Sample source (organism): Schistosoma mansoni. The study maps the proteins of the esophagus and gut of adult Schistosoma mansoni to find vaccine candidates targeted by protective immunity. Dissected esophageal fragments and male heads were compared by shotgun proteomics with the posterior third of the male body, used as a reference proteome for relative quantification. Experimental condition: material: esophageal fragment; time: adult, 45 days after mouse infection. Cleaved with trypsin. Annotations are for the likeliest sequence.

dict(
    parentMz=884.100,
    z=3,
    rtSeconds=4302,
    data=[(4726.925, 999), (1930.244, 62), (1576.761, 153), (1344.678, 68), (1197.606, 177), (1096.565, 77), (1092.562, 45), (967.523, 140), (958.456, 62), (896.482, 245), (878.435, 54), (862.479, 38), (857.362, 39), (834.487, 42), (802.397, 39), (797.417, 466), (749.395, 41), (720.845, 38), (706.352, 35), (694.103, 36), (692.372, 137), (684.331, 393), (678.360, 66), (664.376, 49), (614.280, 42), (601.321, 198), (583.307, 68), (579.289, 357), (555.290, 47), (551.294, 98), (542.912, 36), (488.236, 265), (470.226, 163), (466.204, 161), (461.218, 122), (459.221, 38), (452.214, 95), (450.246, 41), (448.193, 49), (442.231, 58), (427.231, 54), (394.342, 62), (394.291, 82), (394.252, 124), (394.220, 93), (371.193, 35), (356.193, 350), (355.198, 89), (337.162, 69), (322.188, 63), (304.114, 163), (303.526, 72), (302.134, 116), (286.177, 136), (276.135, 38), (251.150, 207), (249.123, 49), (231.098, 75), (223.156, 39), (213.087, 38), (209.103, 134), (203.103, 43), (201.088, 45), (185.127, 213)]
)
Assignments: 356.193 y3 +HIS | 427.231 y4 +A | 555.290 y5 +Q | 684.331 y6 +E | 797.417 y7 +L | 896.482 y8 +V | 967.523 y9 +A | 1096.565 y10 +E | 1197.606 y11 +T | 1344.678 y12 +F | 185.127 b2 +AL | 286.177 b3 +T | 488.236 b5 +SD | 601.321 b6 +I | 802.397 b9 +GGS | 355.198 b4-H2O | 470.226 b5-H2O | 583.307 b6-H2O | 958.456 b11-H2O | 201.088 int. EA | 203.103 int. TT | 209.103 int. AH | 213.087 int. TE-H2O | 223.156 int. HI-CO | 231.098 int. TE | 249.123 int. FT | 251.150 int. HI | 276.135 int. QF | 302.134 int. TEA | 304.114 int. TSD | 322.188 int. AHI | 337.162 int. QAH | 371.193 int. LEQ | 442.231 int. LEQA | 450.246 int. QAHI | 466.204 int. EQAH
What it could be: {"ALTSDIGGSSSTTQFTEAVLEQAHIS": 0.99}
PTMs: none | Elemental formula: C112H180N30O44 | Matched intensity: 60% | Bond coverage: 15 of 25 | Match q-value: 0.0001 | Protein match: Isocitrate dehydrogenase [NAD] subunit, mitochondrial (A0A3Q0KCX7) | Residues: 347-372